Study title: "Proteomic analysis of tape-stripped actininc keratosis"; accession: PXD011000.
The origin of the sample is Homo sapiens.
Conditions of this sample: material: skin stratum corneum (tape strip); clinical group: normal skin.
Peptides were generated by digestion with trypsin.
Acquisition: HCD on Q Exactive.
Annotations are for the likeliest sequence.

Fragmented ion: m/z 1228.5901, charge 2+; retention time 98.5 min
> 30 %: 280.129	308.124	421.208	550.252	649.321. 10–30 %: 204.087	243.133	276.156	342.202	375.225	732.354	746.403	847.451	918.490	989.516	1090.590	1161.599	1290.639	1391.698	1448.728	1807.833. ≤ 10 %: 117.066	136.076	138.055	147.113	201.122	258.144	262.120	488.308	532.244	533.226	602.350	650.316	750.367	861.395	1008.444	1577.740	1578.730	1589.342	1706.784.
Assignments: 147.113 = y1, 276.156 = y2, 375.225 = y3, 488.308 = y4, 602.350 = y5, 746.403 = y7, 847.451 = y8, 918.490 = y9, 989.516 = y10, 1090.590 = y11, 1161.599 = y12, 1290.639 = y13, 1391.698 = y14, 1448.728 = y15, 1706.784 = y17, 1807.833 = y18, 308.124 = b2, 421.208 = b3, 550.252 = b4, 649.321 = b5, 750.367 = b6, 1008.444 = b8, 258.144 = y2-H2O, 532.244 = b4-H2O, 732.354 = b6-H2O, 861.395 = b7-H2O, 117.066 = a1, 280.129 = a2, 201.122 = internal VT, 243.133 = internal IE, 342.202 = internal IEV, 136.076 = Y immonium
Likeliest peptide: (cam)-SYIEVTEEGTEATAATGSNIVEK (medium)
Observed mass: 2455.166 Da